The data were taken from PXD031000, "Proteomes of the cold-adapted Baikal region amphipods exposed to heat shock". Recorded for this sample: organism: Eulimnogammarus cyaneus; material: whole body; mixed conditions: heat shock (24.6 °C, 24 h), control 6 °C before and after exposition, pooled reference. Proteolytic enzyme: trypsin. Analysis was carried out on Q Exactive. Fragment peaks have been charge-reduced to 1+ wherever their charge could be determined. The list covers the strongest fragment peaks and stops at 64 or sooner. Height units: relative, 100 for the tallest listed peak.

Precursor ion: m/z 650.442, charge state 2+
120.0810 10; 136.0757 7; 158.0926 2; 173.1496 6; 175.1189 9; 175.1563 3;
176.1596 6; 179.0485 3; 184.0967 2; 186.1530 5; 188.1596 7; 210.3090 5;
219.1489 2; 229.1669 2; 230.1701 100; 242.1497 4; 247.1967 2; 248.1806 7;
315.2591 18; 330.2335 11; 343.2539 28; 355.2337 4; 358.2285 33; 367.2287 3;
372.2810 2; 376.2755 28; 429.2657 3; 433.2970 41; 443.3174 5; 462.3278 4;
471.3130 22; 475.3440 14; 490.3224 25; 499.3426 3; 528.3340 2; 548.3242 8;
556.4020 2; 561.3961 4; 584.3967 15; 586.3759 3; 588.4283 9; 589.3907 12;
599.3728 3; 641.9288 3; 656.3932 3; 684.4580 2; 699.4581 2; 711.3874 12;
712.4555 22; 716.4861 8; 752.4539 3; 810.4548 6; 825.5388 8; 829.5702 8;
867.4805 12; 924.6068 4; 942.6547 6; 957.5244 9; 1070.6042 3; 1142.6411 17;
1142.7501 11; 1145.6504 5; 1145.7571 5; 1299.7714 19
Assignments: cleaved tag = 230.17, a1 = 330.23, int LLQ = 355.23, b1 = 358.23, y1 = 376.28, a2 = 443.32, b2 = 471.31, y2 = 475.34, a3 = 556.40, b3 = 584.40, y3 = 588.43, precursor-NH3^2 = 641.93, a4 = 684.46, y4-NH3 = 699.46, b4 = 712.46, y4 = 716.49, b5 = 825.54, y5 = 829.57, b6 = 924.61, y6 = 942.65
Top hit: [TMT6plex]-QLLQIVK[TMT6plex], almost certain, 99%
Formula: C55[13C]8H112N12[15N]2O14 | Calculated mass: 1298.8692 Da | Bond coverage: 6 of 6 | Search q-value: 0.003